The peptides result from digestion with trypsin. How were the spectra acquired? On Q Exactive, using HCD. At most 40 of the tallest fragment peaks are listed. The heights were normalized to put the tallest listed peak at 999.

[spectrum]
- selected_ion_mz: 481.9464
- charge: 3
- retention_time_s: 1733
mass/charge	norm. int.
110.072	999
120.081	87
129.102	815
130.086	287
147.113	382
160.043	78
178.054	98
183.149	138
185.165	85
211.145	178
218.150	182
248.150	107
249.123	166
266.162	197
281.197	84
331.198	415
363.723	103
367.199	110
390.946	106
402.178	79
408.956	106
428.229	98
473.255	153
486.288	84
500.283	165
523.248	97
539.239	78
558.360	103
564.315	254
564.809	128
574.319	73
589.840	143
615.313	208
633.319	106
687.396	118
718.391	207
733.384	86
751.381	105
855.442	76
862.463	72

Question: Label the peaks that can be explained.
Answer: 110.072: Imm-H, 129.102: y_1-18, 130.086: y_1-17, 147.113: y_1, 183.149: internal PL-28, 211.145: internal PL, 218.150: y_2, 248.150: b_2-18, 266.162: b_2, 363.723: b_6^2, 402.178: internal C[Carbamidomethyl]IQ, 428.229: y_7^2, 500.283: b_8^2, 539.239: internal HC[Carbamidomethyl]IQ, 558.360: y_5, 564.315: b_9^2, 589.840: y_10^2, 718.391: y_6, 855.442: y_7

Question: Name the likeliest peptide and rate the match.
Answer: HKPLLHC[Carbamidomethyl]IQVAK (prob. 99%)